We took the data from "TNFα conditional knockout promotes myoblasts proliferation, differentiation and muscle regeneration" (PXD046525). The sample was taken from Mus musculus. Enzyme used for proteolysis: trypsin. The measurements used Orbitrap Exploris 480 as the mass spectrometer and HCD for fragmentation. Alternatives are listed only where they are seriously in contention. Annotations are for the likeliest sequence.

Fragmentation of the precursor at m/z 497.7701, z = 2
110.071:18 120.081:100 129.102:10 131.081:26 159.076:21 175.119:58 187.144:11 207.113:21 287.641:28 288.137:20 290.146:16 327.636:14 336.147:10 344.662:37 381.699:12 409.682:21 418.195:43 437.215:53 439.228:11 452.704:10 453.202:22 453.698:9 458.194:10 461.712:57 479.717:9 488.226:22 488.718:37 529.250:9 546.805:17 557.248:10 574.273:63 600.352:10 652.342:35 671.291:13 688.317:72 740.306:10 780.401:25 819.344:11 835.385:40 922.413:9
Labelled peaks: y1 175.119, a2 187.144, y7-18^2 381.699, y3 439.228, y6 652.342, y7 780.401
Rank 1: LTQGGVTYR (confidence 0.75)